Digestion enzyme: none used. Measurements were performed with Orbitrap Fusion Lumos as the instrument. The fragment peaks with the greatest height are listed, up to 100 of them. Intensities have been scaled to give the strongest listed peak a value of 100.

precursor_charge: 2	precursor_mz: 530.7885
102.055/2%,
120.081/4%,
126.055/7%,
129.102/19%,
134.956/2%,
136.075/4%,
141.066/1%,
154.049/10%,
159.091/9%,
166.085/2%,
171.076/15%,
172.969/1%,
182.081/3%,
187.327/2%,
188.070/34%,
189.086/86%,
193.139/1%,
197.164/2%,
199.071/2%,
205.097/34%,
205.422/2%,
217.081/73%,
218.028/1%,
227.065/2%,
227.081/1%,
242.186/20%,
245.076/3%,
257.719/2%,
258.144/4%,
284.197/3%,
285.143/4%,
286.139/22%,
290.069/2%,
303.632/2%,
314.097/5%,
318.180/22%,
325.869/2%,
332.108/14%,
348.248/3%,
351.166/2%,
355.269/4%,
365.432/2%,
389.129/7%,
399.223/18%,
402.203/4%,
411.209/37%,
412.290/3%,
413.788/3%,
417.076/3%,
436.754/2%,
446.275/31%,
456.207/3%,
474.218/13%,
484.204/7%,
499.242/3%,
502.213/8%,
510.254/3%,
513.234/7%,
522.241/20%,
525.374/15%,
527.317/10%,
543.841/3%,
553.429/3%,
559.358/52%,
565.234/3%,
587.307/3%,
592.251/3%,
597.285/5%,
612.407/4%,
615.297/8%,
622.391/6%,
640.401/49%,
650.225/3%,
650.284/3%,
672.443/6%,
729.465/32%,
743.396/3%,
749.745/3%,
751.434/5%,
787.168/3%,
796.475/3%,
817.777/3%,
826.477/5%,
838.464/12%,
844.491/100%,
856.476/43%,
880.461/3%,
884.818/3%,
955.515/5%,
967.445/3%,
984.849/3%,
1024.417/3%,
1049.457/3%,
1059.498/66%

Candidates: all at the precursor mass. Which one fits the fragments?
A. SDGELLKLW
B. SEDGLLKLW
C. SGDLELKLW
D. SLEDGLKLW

SEDGLLKLW, listed as B.

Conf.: 99%
Peak annotations:
y7 844.49
a2 189.09
b2 217.08
y4 559.36
b8 856.48
y1 205.10
y6 729.47
y3 446.28
y2 318.18
int DGL 286.14
int LK 242.19
int DGLL 399.22
b3 332.11
a5 474.22
b8-H2O 838.46
imm(W) 159.09
b5 502.21
b6 615.30
b4 389.13
b5-H2O 484.20
y5 672.44
y7-H2O 826.48
y8-H2O 955.52
b3-H2O 314.10
b6-H2O 597.29
int LLK 355.27
b7 743.40
int GLLK 412.29
int GLL 284.20
int ED 245.08
b2-H2O 199.07
int ED-H2O 227.07
imm(E) 102.06